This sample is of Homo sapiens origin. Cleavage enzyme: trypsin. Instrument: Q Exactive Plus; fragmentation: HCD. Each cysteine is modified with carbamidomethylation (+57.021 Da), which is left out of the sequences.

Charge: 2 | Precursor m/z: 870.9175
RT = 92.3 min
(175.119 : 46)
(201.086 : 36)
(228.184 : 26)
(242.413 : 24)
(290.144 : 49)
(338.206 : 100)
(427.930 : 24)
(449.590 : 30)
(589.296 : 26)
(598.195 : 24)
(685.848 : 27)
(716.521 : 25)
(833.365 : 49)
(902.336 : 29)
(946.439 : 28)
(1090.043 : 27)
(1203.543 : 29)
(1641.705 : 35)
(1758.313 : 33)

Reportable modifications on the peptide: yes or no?
Yes, this peptide carries cyclisation to pyroglutamate on the N-terminus.

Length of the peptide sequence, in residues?
The peptide is 15 residues long.

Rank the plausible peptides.
1. [-17.0265]-QLLAEQELDELADDR (confidence 0.99)

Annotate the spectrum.
175.119 y1
201.086 int AE
290.144 y2
338.206 b3
589.296 y5
833.365 y7
946.439 y8
1203.543 y10

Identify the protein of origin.
Isoform C of Syntaxin-16 (STX16, O14662-3), residues 22 to 36.

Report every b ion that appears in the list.
b3.

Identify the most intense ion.
m/z 338.206 represents b3, namely the first 3 residues (QLL), charge 1+.